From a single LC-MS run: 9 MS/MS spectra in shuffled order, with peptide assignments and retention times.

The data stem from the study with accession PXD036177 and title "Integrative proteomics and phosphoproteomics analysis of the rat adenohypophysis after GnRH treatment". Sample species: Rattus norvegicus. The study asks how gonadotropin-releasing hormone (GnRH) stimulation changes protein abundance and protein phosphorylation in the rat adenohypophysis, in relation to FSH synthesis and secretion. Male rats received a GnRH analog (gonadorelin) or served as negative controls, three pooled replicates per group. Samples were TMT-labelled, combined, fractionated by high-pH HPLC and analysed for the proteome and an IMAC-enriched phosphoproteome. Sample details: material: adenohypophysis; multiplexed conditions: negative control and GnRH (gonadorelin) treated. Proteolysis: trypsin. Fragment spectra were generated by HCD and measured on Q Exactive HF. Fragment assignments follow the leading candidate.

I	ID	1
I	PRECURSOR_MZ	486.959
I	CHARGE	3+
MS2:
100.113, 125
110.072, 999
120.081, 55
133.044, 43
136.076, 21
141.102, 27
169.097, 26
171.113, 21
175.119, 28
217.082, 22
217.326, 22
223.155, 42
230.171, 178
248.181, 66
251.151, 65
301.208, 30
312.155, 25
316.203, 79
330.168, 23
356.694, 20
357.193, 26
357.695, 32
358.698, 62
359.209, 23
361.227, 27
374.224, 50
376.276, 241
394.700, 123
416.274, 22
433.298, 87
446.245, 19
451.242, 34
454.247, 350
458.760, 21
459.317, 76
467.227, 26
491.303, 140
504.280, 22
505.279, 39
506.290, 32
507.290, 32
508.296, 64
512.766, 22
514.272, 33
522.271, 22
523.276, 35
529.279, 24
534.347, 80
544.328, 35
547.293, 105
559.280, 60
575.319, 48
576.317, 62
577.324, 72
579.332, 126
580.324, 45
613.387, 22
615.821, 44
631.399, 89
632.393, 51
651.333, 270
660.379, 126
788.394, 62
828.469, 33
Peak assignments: y1 +K(tmt) (376.28), y2 +G (433.30), y3 +T (534.35), y4 +P (631.40), y4^2+ (316.20), b2 +(tmt)-SE (446.25), b3 +T (547.29), b4 +I (660.38), b6 +PA (828.47), y2-NH3 (416.27), y4-H2O (613.39), b3-H2O (529.28), tag ion (230.17)
First choice: (tmt)-SETIPAPTGK(tmt) 0.99
Recorded at 28.1 min

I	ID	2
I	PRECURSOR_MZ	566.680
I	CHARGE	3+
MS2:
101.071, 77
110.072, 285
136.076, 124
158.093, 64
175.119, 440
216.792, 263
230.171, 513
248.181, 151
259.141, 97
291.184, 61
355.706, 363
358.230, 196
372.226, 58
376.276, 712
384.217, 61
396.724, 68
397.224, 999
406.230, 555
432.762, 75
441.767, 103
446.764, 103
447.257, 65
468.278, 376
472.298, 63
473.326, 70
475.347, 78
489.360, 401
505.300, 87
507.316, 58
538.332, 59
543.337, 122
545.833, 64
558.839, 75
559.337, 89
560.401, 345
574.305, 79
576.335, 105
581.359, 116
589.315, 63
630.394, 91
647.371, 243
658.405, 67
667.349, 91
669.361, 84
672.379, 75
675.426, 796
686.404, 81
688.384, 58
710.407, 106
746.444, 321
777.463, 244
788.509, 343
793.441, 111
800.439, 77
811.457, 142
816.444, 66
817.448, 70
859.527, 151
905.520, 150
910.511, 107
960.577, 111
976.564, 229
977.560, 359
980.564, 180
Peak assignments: y1 +K(tmt) (376.28), y2 +L (489.36), y3 +A (560.40), y4 +N(deam) (675.43), y5 +I (788.51), y8^2+ +ETV (559.34), b2 +(tmt)-TH (468.28), b3 +I (581.36), b3^2+ (291.18), b4 +E (710.41), b4^2+ (355.71), b5 +T (811.46), b5^2+ (406.23), y4-NH3 (658.41), b5-H2O (793.44), b5-H2O^2+ (397.22), b6-H2O^2+ (446.76), immonium H (110.07), tag ion (230.17)
First choice: (tmt)-THIETVIN(deam)ALK(tmt) 0.99
Recorded at 36.7 min

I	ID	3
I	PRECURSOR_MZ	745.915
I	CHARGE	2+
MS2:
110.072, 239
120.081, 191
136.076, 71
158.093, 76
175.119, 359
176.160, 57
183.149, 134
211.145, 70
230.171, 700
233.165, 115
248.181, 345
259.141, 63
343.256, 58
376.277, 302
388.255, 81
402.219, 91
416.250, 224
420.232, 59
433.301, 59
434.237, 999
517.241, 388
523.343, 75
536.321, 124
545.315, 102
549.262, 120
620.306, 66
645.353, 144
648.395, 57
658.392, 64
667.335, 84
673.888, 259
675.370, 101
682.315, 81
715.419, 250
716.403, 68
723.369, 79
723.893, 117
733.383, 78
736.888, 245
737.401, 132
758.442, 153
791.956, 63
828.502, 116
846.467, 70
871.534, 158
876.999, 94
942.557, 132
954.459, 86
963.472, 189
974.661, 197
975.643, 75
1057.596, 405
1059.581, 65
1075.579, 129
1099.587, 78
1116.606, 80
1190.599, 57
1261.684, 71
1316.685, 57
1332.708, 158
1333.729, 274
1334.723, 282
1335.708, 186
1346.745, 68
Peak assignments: y1 +R (175.12), y4 +SAT (434.24), y5 +N(deam) (549.26), y6 +A (620.31), y7 +L (733.38), y8 +L (846.47), y10 +TQ (1075.58), b1 +(tmt)-W (416.25), b3 +TQ (645.35), b4 +L (758.44), b5 +L (871.53), b6 +A (942.56), b7 +N(deam) (1057.60), b10 +SAT (1316.69), y1-NH3 (158.09), y2-NH3 (259.14), a1 (388.26), p-NH3^2+ (737.40), tag ion (230.17)
First choice: (tmt)-WTQLLAN(deam)SATR 0.99
Recorded at 44.5 min

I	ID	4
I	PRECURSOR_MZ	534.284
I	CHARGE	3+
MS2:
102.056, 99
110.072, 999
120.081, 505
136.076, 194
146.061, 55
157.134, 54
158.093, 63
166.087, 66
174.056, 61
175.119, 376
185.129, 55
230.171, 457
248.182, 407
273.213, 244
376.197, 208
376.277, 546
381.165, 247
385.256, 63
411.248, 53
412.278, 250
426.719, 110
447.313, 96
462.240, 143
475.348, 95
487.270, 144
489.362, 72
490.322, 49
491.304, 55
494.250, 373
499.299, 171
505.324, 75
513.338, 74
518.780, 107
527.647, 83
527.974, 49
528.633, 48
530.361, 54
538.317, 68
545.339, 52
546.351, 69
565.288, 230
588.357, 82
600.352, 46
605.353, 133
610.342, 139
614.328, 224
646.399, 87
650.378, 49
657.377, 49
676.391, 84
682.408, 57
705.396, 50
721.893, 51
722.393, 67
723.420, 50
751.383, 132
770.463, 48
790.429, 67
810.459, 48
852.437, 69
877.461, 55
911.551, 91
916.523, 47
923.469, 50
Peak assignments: y1 +R (175.12), y3 +PL (385.26), y4 +N (499.30), y5 +D (614.33), y6 +H (751.38), y6^2+ (376.20), y7 +T (852.44), y7^2+ (426.72), y8 +A (923.47), y8^2+ (462.24), y9^2+ +L (518.78), b1 +(tmt)-C(triox) (381.17), b2 +L (494.25), b3 +A (565.29), y1-NH3 (158.09), immonium H (110.07), tag ion (230.17)
First choice: (tmt)-C(triox)LALATHDNPLR 0.90
Recorded at 38.7 min

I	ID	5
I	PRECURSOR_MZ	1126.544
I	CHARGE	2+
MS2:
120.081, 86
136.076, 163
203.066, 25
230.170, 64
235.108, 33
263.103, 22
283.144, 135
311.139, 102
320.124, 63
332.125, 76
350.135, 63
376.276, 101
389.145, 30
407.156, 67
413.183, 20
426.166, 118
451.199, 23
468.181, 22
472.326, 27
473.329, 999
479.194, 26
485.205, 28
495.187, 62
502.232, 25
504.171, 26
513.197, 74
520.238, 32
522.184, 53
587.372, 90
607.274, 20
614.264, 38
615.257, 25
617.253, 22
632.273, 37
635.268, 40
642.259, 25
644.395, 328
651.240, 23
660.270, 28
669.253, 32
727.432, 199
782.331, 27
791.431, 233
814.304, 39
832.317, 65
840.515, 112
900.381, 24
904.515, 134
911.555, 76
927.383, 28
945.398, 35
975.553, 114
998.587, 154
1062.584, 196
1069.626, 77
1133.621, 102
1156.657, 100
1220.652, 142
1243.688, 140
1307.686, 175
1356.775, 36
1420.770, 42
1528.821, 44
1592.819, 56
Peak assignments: y1 +K(tmt) (376.28), y2 +P (473.33), y3 +N (587.37), y4 +G (644.40), y5 +M(ox) (791.43), y6 +I (904.52), y7 +A (975.55), y8 +S (1062.58), y9 +A (1133.62), y10 +S (1220.65), y11 +S (1307.69), y12 +L (1420.77), y14 +GD (1592.82), b2 +YF (311.14), b3 +D (426.17), b4 +S (513.20), b5 +F (660.27), b7 +GD (832.32), b8 +L (945.40), y5-CH4SO (727.43), y6-CH4SO (840.52), y7-CH4SO (911.56), y8-CH4SO (998.59), y9-CH4SO (1069.63), y10-CH4SO (1156.66), y11-CH4SO (1243.69), y12-CH4SO (1356.78), y14-CH4SO (1528.82), b4-H2O (495.19), b5-H2O (642.26), b7-H2O (814.30), b8-H2O (927.38), a2 (283.14), a4 (485.21), a5 (632.27), internal-DS (203.07), internal-SF (235.11), internal-FD (263.10), internal-FGD (320.12), internal-FDS-H2O (332.13), internal-FDS (350.14), internal-DSFG (407.16), immonium F (120.08), immonium Y (136.08), tag ion (230.17)
First choice: YFDSFGDLSSASAIM(ox)GNPK(tmt) 0.99
Recorded at 45.4 min

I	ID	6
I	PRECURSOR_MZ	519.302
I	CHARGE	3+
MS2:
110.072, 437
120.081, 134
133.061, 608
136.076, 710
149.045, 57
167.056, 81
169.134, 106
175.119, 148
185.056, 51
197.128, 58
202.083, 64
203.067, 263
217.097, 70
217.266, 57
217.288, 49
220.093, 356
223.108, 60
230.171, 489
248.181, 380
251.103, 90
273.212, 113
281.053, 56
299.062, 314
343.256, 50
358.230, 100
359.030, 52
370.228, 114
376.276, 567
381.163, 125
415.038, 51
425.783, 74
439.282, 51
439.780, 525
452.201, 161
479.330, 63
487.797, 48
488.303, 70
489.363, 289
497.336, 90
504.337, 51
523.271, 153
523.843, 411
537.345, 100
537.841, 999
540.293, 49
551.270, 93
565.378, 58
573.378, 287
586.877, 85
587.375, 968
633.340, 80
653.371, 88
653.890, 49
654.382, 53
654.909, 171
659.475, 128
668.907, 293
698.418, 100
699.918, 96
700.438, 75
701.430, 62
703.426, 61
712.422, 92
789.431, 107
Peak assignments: y1 +N (133.06), y2 +S (220.09), b1 +(tmt)-Q (358.23), b3^2+ +YK(tmt) (439.78), b4^2+ +P (488.30), b5^2+ +V (537.84), b6^2+ +V (587.38), b7^2+ +Y (668.91), b8^2+ +S (712.42), y2-H2O (202.08), y2-NH3 (203.07), internal-PV-CO (169.13), internal-PV (197.13), internal-YS-CO (223.11), internal-YS (251.10), immonium Y (136.08), tag ion (230.17)
First choice: (tmt)-QYK(tmt)PVVYSN 0.99
Recorded at 29.6 min

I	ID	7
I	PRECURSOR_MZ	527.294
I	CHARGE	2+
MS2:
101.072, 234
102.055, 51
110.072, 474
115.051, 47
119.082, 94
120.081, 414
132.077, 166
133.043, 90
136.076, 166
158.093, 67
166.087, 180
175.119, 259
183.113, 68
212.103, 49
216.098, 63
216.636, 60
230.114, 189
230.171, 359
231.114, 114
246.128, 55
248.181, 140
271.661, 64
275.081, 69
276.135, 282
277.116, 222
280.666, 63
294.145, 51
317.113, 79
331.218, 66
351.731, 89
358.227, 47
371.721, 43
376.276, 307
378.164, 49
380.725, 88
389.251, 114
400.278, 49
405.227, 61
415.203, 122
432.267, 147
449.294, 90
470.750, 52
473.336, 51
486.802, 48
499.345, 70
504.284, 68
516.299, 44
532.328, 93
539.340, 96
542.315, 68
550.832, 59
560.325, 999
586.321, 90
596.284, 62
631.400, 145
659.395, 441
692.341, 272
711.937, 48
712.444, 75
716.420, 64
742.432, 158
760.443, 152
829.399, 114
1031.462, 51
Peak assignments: y1 +F (166.09), y2 +Q (294.15), b1 +(tmt)-T (331.22), b2 +T (432.27), b3 +Q (560.33), b4 +V (659.40), b5 +T (760.44), y2-H2O (276.14), y2-NH3 (277.12), y3-NH3 (378.16), b3-H2O (542.32), b5-H2O (742.43), a3 (532.33), a4 (631.40), immonium Q (101.07), immonium F (120.08), tag ion (230.17)
First choice: (tmt)-TTQVTQF 0.99
Recorded at 32.0 min

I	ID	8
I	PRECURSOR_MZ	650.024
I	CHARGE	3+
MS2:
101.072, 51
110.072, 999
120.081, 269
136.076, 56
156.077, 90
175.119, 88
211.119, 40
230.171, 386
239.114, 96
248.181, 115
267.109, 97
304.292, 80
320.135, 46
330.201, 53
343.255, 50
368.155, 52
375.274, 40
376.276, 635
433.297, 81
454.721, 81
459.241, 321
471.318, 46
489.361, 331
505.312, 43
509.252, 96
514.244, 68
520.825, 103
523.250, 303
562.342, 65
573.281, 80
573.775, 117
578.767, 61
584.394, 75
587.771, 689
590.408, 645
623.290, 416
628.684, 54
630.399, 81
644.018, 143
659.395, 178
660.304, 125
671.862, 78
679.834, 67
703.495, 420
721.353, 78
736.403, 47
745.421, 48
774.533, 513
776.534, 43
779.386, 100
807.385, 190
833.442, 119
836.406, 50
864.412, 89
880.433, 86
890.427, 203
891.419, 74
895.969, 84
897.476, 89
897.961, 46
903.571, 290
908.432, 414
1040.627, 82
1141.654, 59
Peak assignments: y1 +K(tmt) (376.28), y2 +L (489.36), y3 +T (590.41), y4 +L (703.50), y5 +A (774.53), y6 +E (903.57), y7 +H (1040.63), y7^2+ (520.83), y11^2+ (745.42), b3 +(tmt)-GGN(deam) (459.24), b4 +N (573.28), b6 +SF (807.39), b7 +T (908.43), b8^2+ +H (523.25), b9^2+ +E (587.77), b10^2+ +A (623.29), b11^2+ +L (679.83), y8-H2O^2+ (562.34), y11-H2O^2+ (736.40), b7-H2O (890.43), b8-H2O^2+ (514.24), b9-H2O^2+ (578.77), b12-H2O^2+ (721.35), a6 (779.39), a7 (880.43), p-H2O^3+ (644.02), internal-TH-CO (211.12), internal-TH (239.11), internal-HE (267.11), internal-THE (368.16), immonium H (110.07), immonium F (120.08), tag ion (230.17)
First choice: (tmt)-GGN(deam)NSFTHEALTLK(tmt) 0.95
Recorded at 38.8 min

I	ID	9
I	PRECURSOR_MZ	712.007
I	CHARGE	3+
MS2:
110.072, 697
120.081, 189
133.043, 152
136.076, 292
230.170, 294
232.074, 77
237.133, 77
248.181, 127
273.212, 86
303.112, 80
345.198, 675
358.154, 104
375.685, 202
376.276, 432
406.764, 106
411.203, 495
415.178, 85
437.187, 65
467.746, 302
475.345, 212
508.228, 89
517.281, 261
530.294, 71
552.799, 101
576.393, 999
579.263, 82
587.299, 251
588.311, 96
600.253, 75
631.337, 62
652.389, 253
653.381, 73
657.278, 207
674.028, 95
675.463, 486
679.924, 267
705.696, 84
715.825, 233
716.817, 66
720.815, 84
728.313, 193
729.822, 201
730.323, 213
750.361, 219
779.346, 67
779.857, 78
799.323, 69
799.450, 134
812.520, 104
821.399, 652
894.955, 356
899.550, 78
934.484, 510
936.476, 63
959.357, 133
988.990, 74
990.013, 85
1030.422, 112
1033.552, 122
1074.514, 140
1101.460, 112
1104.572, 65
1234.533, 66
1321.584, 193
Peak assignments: y3 +HAM (358.15), y4 +G (415.18), y6 +GQ (600.25), y7 +G (657.28), y8 +A (728.31), y11 +AC(cam)A (1030.42), y12 +A (1101.46), b1 +(tmt)-D (345.20), b4 +GGQ (587.30), b5 +Y (750.36), b6 +A (821.40), b7 +L (934.48), b8 +V (1033.55), internal-AAC(cam) (303.11), immonium H (110.07), immonium C(cam) (133.04), immonium Y (136.08), tag ion (230.17)
First choice: (tmt)-DGGQYALVAAC(cam)AAGGQGHAM 0.99
Recorded at 37.8 min